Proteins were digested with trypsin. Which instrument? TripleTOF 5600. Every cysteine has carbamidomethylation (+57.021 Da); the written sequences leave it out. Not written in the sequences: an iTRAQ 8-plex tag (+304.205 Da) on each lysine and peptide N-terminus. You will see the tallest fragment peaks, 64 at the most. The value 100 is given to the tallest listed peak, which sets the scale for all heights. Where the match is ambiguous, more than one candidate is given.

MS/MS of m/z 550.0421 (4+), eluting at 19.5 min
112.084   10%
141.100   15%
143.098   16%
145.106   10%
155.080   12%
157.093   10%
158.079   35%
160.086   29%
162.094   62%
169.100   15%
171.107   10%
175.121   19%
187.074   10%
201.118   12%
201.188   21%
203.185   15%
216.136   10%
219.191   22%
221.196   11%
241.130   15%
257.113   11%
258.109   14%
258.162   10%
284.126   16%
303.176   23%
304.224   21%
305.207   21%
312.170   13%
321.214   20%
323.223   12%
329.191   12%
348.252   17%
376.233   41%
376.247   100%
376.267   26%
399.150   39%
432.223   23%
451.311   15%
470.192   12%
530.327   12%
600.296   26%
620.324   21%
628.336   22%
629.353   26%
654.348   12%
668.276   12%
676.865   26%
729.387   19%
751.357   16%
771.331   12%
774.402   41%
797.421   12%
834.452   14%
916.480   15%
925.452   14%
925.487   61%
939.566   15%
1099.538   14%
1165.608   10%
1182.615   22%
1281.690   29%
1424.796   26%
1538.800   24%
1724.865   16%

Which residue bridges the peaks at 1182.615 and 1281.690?
Peak-to-peak difference 99.075; matches valine (V), residue mass 99.068.

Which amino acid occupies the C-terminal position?
Arginine, R.

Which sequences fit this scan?
APGEDAAVTRPAEPVEGAR
Posterior probability: 99%

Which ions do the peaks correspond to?
175.121  y1
258.109  int(DAA)
284.126  int(PGE)
303.176  y3
348.252  a1
376.247  b1
432.223  y4
470.192  int(PGEDA)
530.327  b3
628.336  y6
676.865  y13++
774.402  b5
916.480  b7
925.487  y9
1165.608  y11-NH3
1182.615  y11
1281.690  y12
1538.800  y15
1724.865  y17